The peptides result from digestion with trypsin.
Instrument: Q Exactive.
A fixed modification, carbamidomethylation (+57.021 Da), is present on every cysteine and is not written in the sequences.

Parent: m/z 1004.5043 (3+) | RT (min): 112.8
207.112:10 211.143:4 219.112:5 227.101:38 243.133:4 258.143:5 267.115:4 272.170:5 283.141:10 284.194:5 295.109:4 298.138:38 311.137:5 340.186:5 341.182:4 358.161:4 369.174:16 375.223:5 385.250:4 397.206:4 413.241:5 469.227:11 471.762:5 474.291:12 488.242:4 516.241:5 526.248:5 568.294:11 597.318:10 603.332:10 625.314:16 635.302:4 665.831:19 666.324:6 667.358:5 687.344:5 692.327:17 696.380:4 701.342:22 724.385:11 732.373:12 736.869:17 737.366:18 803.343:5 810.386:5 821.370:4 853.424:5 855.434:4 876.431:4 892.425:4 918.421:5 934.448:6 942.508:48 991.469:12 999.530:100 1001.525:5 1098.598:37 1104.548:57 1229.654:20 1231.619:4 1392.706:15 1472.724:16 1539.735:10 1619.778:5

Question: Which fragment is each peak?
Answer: y3 375.223 | y4 474.291 | y5 603.332 | y6 732.373 | y8 942.508 | y8^2+ 471.762 | y9 999.530 | y10 1098.598 | y11 1229.654 | y12 1392.706 | b3 284.194 | b4 413.241 | b8 876.431 | b9 991.469 | b10 1104.548 | b12^2+ 665.831 | b13^2+ 701.342 | b14 1472.724 | b14^2+ 736.869 | b15 1619.778 | b15^2+ 810.386 | y2-18 258.143 | int. LP 211.143 | int. AF 219.112 | int. PE 227.101 | int. LE 243.133 | int. YM-28 267.115 | int. FY-28 283.141 | int. YM 295.109 | int. PEA 298.138 | int. FY 311.137 | int. LPE 340.186 | int. EEV 358.161 | int. PEAA 369.174 | int. GPIE 397.206 | int. PIEE 469.227 | int. PEAAF 516.241 | int. PIEEV 568.294 | b14^2+ M+1 737.366

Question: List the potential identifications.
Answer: GLLEGKYDDLPEAAFYMVGPIEEVVEK
Reliability: very high, 99%
Other contenders: nothing close

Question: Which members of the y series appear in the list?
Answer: y3, y4, y5, y6, y8, y9, y10, y11 and y12.